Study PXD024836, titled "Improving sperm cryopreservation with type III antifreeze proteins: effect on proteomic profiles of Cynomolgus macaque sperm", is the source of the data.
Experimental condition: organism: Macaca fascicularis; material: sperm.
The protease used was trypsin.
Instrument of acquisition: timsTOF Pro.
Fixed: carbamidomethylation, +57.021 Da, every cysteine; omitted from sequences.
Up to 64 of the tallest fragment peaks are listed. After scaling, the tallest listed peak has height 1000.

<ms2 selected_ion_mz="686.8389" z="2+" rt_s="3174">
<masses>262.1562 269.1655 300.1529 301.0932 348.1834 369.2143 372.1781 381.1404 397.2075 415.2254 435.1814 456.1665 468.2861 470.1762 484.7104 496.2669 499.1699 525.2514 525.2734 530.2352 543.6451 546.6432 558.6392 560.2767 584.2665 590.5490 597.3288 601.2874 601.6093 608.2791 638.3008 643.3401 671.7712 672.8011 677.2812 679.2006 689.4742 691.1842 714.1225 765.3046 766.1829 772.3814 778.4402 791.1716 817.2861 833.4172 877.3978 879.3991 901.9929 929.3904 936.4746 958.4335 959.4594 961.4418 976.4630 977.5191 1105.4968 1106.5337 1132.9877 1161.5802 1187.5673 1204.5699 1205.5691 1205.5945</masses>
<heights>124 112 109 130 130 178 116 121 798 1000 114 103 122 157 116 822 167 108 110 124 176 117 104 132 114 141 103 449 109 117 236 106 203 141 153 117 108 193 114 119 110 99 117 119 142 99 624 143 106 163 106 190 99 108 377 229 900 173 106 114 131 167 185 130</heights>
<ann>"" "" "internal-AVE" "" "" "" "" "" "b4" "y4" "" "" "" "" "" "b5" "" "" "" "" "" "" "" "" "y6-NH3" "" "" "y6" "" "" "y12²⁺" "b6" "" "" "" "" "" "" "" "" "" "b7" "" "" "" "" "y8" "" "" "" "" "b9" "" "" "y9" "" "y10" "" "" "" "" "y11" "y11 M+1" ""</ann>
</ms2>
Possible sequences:
#1 PAVEVFEGEPGNK - 99%
Molecular formula: C61H93N15O21
Intensity explained: 49%
Neutral mass: 1371.663 Da
Residues whose order the peaks leave open: G8-E9, P10-K13